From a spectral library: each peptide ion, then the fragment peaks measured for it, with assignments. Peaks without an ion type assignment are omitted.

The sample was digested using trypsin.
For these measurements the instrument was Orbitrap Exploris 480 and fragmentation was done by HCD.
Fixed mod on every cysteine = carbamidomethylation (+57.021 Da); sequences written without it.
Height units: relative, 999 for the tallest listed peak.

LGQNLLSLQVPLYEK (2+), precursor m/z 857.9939
[
101.0709 145 <Imm-Q>
129.1020 211 <y1-H2O>
147.1116 122 <y1>
171.1116 89 <b2>
228.1323 118 <int NL>
258.1437 97 <y2-H2O>
299.1687 115 <b3>
396.1844 105 <b4-NH3>
413.2120 198 <b4>
439.2165 171 <y3>
498.2978 109 <a5>
509.2728 176 <b5-NH3>
526.3007 234 <b5>
649.3551 999 <y5>
748.4217 226 <y6>
876.4773 175 <y7>
989.5806 183 <y8>
1059.5714 91 <y9-NH3>
1076.5983 856 <y9>
1189.6885 583 <y10>
1302.7542 105 <y11>
1416.7878 129 <y12>
]
Certainty: firm, 99%

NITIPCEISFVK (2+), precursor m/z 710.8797
[
129.1015 24 <y1-H2O>
147.1125 37 <y1>
187.1439 51 <int IT-CO>
197.1284 23 <int IT-H2O>
200.1390 622 <a2>
211.1069 21 <b2-NH3>
215.1389 29 <int IT>
228.1339 366 <b2>
258.0905 22 <int PC>
311.1710 562 <b3-H2O>
329.1818 174 <b3>
387.1325 56 <int PCE>
424.2550 131 <b4-H2O>
480.2827 66 <y4>
490.2490 186 <y8 2+>
500.2159 80 <int IPCE>
593.3690 32 <y5>
701.8675 27 <p-H2O 2+>
734.3204 44 <int PCEISF>
882.4341 30 <y7>
979.4907 999 <y8>
1092.5753 105 <y9>
1193.6235 339 <y10>
]
Certainty: firm, 99%

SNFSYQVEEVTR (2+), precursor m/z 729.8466
[
120.0807 454 <Imm-F>
136.0756 136 <Imm-Y>
175.1192 98 <y1>
185.0558 89 <b2-NH3>
202.0821 999 <b2>
276.1666 114 <y2>
332.1248 88 <b3-NH3>
349.1502 224 <b3>
375.2331 106 <y3>
418.1713 146 <b4-H2O>
419.1549 114 <b4-NH3>
504.2799 177 <y4>
633.3196 460 <y5>
732.3882 569 <y6>
842.4377 87 <y7-H2O>
843.4219 136 <y7-NH3>
860.4462 602 <y7>
1023.5095 655 <y8>
1110.5430 828 <y9>
1257.6106 296 <y10>
]
Certainty: firm, 99%